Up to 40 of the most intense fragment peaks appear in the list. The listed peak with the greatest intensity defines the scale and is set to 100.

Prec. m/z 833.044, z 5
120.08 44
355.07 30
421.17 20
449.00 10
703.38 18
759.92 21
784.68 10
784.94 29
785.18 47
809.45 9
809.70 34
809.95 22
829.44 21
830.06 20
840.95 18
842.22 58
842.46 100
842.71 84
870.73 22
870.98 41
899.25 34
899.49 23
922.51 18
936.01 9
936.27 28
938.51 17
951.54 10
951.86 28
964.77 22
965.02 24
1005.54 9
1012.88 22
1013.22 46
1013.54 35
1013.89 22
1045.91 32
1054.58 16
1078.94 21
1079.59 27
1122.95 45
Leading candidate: TGFDFNIMVVGQSGLGKSTLVNTLFKSQVSRKASSWNR with an M+1 precursor
P(correct): 60%
Not ruled out: something else 40%
Neutral mass: 4160.184 Da (M+1 peak)
Fragment assignments: 120.08 = imm(F); 421.17 = b4; 703.38 = y18^3; 829.44 = precursor-17^5; 840.95 = y14^2; 1012.88 = y28^3; 1013.22 = y28^3 M+1; 1045.91 = y29^3; 1054.58 = y18^2; 1078.94 = y30^3

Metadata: The sample was sourced from Homo sapiens. Digestion: trypsin. Ion dissociation was performed by HCD.